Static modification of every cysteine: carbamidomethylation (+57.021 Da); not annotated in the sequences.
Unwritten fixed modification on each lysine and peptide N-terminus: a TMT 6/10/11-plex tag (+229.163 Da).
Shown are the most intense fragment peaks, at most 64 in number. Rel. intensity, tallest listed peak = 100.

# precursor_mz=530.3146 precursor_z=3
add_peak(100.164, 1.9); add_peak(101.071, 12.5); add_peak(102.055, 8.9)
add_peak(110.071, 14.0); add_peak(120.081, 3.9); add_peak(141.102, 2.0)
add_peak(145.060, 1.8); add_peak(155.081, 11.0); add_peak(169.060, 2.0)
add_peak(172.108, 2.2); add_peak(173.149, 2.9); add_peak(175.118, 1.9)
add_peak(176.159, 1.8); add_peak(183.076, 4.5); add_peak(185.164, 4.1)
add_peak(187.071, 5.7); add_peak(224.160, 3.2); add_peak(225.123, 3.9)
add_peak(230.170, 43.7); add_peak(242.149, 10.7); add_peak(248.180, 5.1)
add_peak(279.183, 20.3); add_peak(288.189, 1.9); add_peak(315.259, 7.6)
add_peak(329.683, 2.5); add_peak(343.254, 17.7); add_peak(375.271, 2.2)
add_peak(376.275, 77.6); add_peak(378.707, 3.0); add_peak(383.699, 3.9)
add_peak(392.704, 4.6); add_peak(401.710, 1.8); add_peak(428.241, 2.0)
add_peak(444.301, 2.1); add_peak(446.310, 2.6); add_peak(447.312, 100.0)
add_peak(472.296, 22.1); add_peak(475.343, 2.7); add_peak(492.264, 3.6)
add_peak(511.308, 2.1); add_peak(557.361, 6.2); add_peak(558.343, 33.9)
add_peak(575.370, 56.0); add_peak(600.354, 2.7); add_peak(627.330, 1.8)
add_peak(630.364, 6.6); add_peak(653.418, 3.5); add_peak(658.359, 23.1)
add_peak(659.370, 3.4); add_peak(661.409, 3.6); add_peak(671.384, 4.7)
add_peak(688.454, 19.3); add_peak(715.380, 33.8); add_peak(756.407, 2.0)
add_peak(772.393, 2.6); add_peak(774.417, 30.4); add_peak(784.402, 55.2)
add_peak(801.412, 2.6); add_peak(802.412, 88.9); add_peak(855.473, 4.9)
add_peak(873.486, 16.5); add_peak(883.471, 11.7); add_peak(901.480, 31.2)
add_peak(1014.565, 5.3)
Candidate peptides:
1. IEGEGSVLQAK [0.99]
Elemental formula: C64[13C]8H123N15[15N]2O22 | Share of listed intensity explained: 84% | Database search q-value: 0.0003 | Taxon: Mus musculus | Order taken from the database: G3-E4
Fragment annotation:
376.275  y1
447.312  y2
224.160  y2++
575.370  y3
288.189  y3++
688.454  y4
343.254  b1
472.296  b2
658.359  b4
715.380  b5
802.412  b6
901.480  b7
1014.565  b8
557.361  y3-H2O
558.343  y3-NH3
511.308  b3-H2O
784.402  b6-H2O
883.471  b7-H2O
315.259  a1
444.301  a2
630.364  a4
774.417  a6
873.486  a7
145.060  internal-GS
169.060  internal-EG-H2O
187.071  internal-EG
242.149  internal-LQ
101.071  Q immonium
102.055  E immonium
230.170  cleaved tag

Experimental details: The sample originates from Mus musculus. Experimental condition: material: primary lung fibroblasts; tmt channels: control, hypoosmotic, hyperosmotic, low temperature, high temperature (duplicates) mixed in one run. The digest was prepared with trypsin. Fragmentation: HCD; instrument: Q Exactive.